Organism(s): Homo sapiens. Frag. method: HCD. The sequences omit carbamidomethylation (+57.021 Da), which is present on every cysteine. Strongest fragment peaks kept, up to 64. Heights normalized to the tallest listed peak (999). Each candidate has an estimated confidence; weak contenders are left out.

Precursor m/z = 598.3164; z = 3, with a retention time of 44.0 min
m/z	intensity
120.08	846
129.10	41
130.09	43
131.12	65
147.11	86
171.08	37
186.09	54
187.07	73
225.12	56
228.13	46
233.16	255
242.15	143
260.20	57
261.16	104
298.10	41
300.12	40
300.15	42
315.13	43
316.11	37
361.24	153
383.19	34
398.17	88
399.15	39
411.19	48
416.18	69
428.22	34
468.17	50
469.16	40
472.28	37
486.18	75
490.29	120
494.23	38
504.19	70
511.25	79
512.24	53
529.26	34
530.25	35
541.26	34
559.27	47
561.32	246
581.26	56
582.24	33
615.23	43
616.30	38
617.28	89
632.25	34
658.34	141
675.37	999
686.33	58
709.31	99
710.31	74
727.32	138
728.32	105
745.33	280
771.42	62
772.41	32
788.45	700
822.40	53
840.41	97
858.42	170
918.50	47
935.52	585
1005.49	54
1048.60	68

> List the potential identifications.
LQSTEGEIFLNAETIK
Match confidence: 0.99

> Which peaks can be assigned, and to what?
imm F 120.08; y(1)-18 129.10; y(1)-17 130.09; y(1) 147.11; int NA 186.09; int EG 187.07; b(2)-17 225.12; int LN 228.13; int IF-28 233.16; b(2) 242.15; y(2) 260.20; int IF 261.16; int EGE-18 298.10; int GEI 300.15; int NAE 315.13; int EGE 316.11; y(3) 361.24; int NAET 416.18; y(4)-18 472.28; y(4) 490.29; b(5)-18 541.26; b(5) 559.27; y(5) 561.32; y(6)-17 658.34; y(6) 675.37; b(7)-18 727.32; b(7) 745.33; y(7)-17 771.42; y(7) 788.45; b(8)-18 840.41; b(8) 858.42; y(8)-17 918.50; y(8) 935.52; b(9) 1005.49; y(9) 1048.60

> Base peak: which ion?
The annotation at m/z 675.37 is y(6), which stands for the last 6 residues (NAETIK), charge 1+.

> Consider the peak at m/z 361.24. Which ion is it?
m/z 361.24 is y(3): the last 3 residues (TIK), charge 1+.